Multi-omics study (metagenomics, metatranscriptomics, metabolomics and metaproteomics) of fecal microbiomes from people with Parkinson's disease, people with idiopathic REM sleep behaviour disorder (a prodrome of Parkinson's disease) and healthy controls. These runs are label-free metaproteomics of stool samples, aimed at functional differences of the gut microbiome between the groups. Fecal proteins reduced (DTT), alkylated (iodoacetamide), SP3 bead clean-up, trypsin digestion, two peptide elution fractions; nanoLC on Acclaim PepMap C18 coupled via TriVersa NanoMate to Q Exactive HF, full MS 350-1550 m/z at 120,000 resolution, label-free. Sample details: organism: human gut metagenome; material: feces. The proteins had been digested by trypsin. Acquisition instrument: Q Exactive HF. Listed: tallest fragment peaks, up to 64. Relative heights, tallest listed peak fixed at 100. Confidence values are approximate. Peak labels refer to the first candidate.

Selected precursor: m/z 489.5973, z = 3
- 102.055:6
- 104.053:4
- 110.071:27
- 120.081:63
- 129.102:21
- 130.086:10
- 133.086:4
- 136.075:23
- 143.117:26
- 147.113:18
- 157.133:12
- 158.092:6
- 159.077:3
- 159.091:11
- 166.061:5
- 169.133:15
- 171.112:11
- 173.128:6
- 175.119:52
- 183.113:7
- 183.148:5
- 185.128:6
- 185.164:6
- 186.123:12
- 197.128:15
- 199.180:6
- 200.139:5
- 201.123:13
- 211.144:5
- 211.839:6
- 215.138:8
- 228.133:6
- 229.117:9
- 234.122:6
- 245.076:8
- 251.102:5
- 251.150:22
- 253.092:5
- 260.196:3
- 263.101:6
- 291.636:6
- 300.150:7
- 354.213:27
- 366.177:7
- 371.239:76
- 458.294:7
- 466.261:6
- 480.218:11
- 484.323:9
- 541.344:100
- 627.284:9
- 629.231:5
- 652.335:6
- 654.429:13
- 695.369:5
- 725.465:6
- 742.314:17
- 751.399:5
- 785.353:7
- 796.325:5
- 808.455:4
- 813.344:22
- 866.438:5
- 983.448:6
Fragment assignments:
110.071 → imm. H
120.081 → imm. F
143.117 → int(LG-CO)
157.133 → int(AL-CO)
158.092 → y1-NH3
169.133 → int(PV-CO)
171.112 → int(LG)
175.119 → y1
183.148 → int(IP-CO)
185.128 → int(AL)
186.123 → y3²⁺
197.128 → int(PV)
211.144 → int(IP)
251.150 → b2
253.092 → int(HD)
263.101 → int(FD)
354.213 → y3-NH3
366.177 → b3
371.239 → y3
480.218 → b4
484.323 → y4
541.344 → y5
627.284 → b5
654.429 → y6
725.465 → y7
742.314 → b6
785.353 → a7
796.325 → b7-NH3
813.344 → b7
983.448 → b9
Best candidate: LHDNFDALGIPVR
Confidence: 0.99
PTMs: none
Formula: C66H103N19O19
Mass error: +1.6 ppm
Intensity explained: 70%
Backbone bonds with an ion: 10 of 12
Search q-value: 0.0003
Measured neutral mass: 1465.770 Da